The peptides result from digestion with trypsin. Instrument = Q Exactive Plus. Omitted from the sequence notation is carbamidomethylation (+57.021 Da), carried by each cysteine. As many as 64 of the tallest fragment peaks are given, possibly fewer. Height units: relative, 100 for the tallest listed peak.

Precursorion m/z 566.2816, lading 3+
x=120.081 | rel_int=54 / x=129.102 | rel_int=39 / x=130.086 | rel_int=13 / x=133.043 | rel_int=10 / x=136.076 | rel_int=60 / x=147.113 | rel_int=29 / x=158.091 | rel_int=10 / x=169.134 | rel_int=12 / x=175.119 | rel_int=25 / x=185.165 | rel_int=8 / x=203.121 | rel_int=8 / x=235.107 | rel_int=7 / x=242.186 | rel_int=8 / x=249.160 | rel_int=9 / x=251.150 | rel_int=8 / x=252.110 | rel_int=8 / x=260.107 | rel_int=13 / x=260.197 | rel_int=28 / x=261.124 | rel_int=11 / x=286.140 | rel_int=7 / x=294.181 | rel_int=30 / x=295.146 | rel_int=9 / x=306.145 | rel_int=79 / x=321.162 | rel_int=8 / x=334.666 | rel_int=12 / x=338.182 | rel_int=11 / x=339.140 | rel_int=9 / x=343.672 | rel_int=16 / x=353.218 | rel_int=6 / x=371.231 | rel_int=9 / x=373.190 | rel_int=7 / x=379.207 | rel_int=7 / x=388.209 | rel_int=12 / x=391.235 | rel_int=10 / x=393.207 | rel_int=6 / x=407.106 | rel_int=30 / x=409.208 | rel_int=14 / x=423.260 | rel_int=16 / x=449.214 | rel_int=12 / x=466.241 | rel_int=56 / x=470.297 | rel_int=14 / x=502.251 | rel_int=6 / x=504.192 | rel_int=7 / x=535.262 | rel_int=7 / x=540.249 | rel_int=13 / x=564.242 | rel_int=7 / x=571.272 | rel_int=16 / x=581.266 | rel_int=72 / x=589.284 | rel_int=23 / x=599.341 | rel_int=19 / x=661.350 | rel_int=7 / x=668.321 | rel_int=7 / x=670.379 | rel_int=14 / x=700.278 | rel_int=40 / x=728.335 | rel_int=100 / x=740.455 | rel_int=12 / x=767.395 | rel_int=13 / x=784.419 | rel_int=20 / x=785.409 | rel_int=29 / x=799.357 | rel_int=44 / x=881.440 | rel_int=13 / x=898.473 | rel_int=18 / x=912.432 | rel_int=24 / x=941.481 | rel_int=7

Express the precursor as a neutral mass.
Multiplying (m/z − 1.00728) by 3 gives a neutral mass of 1695.823 Da.

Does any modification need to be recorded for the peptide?
Modifications to report: none.

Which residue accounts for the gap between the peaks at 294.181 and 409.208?
Here the gap is 115.027, a match for aspartate (D) with its residue mass of 115.027.

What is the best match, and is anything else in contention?
LHHNSPVLVCMDFK
Probability: 0.99

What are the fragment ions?
147.113 = y1, 294.181 = y2, 409.208 = y3, 540.249 = y4, 700.278 = y5, 912.432 = y7, 251.150 = b2, 388.209 = b3, 502.251 = b4, 589.284 = b5, 295.146 = b5^2+, 343.672 = b6^2+, 785.409 = b7, 393.207 = b7^2+, 129.102 = y1-H2O, 130.086 = y1-NH3, 571.272 = b5-H2O, 286.140 = b5-H2O^2+, 668.321 = b6-H2O, 334.666 = b6-H2O^2+, 767.395 = b7-H2O, 339.140 = int. HNS, 373.190 = int. LVC, 407.106 = int. CMD, 120.081 = Imm-F, 133.043 = Imm-C(cam)

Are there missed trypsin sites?
The peptide contains none.